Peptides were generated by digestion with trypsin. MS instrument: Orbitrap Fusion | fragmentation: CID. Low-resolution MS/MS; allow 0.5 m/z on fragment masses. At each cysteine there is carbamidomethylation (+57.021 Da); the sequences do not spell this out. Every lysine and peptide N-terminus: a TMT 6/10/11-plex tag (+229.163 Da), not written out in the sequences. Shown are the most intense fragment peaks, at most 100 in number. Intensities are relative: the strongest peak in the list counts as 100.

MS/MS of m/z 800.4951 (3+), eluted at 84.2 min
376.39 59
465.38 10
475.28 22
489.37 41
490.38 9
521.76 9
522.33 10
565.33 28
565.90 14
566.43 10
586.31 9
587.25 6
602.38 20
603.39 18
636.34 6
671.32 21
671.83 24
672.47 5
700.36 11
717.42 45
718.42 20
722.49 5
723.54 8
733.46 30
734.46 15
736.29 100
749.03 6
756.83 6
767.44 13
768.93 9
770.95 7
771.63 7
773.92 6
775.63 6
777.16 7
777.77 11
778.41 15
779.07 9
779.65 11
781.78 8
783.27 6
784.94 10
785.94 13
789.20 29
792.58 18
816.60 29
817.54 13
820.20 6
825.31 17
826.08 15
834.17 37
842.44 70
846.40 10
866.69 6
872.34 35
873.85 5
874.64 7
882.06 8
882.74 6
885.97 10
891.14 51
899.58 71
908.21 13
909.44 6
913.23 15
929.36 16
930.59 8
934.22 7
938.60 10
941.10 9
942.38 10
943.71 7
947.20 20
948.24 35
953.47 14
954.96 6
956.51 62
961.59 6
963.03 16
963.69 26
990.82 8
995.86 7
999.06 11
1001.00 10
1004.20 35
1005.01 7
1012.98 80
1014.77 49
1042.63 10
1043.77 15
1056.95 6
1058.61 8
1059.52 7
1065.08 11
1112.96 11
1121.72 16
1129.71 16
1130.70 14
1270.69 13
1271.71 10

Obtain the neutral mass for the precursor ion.
2398.463 Da, i.e. (m/z − 1.00728) × 3.

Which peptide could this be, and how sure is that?
KALTGLSPDEIVNQVK
Reliability: 99%

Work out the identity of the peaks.
376.39 y1 | 465.38 b5^2+ or y6^2+ | 475.28 y2 | 565.33 b7^2+ | 586.31 y3-NH3 | 671.32 b9^2+ | 700.36 y4-NH3 | 717.42 y4 | 718.42 y4 13C | 736.29 y11^2+ or b10^2+ | 771.63 b3 | 792.58 b11^2+ | 816.60 y5 | 817.54 y5 13C | 842.44 b12^2+ | 872.34 b4 | 963.03 b14^2+ | 1012.98 b15^2+ | 1042.63 b6 | 1058.61 y7 | 1129.71 b7 | 1130.70 b7 13C | 1270.69 y9 | 1271.71 y9 13C

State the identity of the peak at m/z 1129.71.
The ion b7 gives the peak at m/z 1129.71; it corresponds to the first 7 residues (KALTGLS), charge 1+.